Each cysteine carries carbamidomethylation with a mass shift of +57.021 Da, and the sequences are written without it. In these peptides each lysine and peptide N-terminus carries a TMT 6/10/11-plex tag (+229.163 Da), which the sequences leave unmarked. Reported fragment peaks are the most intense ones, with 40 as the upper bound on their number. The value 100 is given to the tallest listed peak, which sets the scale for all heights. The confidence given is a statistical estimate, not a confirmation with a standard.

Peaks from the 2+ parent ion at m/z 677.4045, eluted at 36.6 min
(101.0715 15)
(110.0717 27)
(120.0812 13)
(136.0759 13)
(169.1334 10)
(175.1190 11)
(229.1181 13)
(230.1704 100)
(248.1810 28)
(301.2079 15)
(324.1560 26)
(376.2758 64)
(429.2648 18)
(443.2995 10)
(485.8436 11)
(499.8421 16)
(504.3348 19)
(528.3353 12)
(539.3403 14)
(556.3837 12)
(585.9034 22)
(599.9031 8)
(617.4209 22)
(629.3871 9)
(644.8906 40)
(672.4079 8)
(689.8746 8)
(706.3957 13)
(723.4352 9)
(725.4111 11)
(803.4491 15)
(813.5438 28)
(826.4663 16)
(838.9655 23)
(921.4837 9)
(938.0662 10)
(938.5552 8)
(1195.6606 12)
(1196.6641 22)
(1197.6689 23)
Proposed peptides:
#1 AQVTWYK: 99%
Calculated mass: 1352.7858 Da
Error: +6.4 ppm
Explained intensity: 36%
Cleavages seen: 6 of 6
Protein: Heparan sulfate proteoglycan 2 (Hspg2, F1LTJ5)
Taxon: Rattus norvegicus
Neutral mass: 1352.794 Da
Order not fixed by the main ion series: none
Ion assignments: immonium Q = 101.0715; immonium Y = 136.0759; intact tag = 230.1704; b1 = 301.2079; y1 = 376.2758; b2 = 429.2648; b3 = 528.3353; y2 = 539.3403; b4 = 629.3871; y4 = 826.4663

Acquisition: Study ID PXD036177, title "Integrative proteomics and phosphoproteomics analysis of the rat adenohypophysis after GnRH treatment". The sample was sourced from Rattus norvegicus. Recorded for this sample: material: adenohypophysis; multiplexed conditions: negative control and GnRH (gonadorelin) treated. Digestion: trypsin. Mass spectrometer: Q Exactive HF. Fragmentation method: HCD.